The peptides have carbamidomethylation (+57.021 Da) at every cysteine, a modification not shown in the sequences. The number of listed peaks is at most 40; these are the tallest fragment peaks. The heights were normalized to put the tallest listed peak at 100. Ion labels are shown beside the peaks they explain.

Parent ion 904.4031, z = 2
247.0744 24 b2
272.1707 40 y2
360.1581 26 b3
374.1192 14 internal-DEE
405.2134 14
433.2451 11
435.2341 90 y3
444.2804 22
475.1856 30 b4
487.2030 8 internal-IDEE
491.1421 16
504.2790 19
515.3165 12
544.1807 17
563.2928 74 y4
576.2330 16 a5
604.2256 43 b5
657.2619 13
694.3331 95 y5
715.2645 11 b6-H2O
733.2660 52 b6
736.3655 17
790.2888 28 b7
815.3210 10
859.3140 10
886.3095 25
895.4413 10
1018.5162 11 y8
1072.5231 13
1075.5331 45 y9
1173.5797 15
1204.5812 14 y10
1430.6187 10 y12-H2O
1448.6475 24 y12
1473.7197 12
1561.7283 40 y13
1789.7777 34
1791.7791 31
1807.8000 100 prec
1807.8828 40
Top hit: DMIDEEGNPIMQYPR, near certain, 99%
Mods: none
Elemental formula: C76H118N20O27S2
Mass error: -0.0 ppm
Matched intensity: 70%
Bonds covered: 10 of 14
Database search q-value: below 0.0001
Protein match: Phospholipid-transporting ATPase DNF1 (DNF1, P32660)
Order not shown by the fragments: D1-M2, N8-I10, P14-R15

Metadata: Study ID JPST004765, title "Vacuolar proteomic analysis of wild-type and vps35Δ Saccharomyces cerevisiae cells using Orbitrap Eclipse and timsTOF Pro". organism=Saccharomyces cerevisiae. Sample details: strain: BY4741; material: isolated vacuoles; genotype: vps35 deletion; time: stationary phase. The proteins had been digested by trypsin.